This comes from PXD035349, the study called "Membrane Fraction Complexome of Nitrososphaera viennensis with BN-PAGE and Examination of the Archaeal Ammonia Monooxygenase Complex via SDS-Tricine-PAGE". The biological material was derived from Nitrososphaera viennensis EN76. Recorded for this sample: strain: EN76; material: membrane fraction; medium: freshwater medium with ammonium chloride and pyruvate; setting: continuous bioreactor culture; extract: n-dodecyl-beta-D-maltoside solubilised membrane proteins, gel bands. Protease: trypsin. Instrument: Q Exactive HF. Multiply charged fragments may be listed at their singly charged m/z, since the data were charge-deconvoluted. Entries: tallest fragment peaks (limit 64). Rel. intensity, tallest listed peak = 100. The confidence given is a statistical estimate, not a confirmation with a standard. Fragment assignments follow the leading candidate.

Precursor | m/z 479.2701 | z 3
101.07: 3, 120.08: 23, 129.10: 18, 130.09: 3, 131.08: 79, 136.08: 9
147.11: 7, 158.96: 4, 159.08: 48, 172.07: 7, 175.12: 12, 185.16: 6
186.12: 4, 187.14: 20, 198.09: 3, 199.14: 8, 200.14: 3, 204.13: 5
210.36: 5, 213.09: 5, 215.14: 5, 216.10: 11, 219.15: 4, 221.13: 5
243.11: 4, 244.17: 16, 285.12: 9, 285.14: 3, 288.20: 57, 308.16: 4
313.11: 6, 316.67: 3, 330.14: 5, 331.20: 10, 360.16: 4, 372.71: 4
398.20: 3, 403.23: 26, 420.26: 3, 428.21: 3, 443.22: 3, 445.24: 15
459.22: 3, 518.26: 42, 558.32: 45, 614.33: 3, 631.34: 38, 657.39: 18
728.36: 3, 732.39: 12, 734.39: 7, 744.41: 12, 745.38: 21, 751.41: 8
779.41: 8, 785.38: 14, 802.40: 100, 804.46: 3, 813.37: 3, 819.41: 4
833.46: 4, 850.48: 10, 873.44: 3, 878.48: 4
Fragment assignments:
147.11 → y_1
244.17 → y_2
331.20 → y_3
445.24 → y_4
558.32 → y_5
657.39 → y_6
804.46 → y_7
129.10 → b_2^2
420.26 → b_3
316.67 → b_5^2
779.41 → b_6
878.48 → b_7
130.09 → y_1-NH3
428.21 → y_4-NH3
403.23 → b_3-NH3
614.33 → b_5-H2O
308.16 → b_5-NH3^2
751.41 → a_6
850.48 → a_7
360.16 → int(PDF)
459.22 → int(PDFV)
120.08 → imm(F)
136.08 → imm(Y)
Proposed peptide: KKYPDFVINSPK 99%
Error: +1.0 ppm
Backbone bonds with an ion: 9 of 11
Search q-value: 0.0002
From protein: Putative Fe-S oxidoreductase (NVIE_029130, A0A060HPY4)
Observed mass: 1434.788 Da